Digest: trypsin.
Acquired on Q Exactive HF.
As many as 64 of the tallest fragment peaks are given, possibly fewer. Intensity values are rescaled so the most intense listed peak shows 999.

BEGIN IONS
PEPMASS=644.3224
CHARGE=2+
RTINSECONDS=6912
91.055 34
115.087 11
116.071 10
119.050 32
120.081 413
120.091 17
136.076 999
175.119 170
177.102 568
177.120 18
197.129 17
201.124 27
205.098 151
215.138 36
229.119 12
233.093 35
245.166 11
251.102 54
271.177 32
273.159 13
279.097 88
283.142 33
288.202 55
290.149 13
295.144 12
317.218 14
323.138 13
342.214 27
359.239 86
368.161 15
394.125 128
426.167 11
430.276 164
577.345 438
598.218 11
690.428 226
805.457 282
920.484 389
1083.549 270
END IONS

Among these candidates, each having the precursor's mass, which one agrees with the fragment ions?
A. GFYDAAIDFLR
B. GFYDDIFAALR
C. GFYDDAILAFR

B
The counts of b and y ions that match are 7 for A, 12 for B and 8 for C.

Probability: 0.99
What each peak is: [(120.081, "immonium F"), (136.076, "immonium Y"), (175.119, "y1"), (177.102, "a2"), (201.124, "internal-DI-CO"), (205.098, "b2"), (229.119, "internal-DI"), (251.102, "internal-YD-CO"), (271.177, "y2-NH3"), (279.097, "internal-YD"), (288.202, "y2"), (290.149, "internal-FAA"), (342.214, "y3-NH3"), (359.239, "y3"), (368.161, "b3"), (394.125, "internal-YDD"), (426.167, "internal-FYD"), (430.276, "y4"), (577.345, "y5"), (598.218, "b5"), (690.428, "y6"), (805.457, "y7"), (920.484, "y8"), (1083.549, "y9")]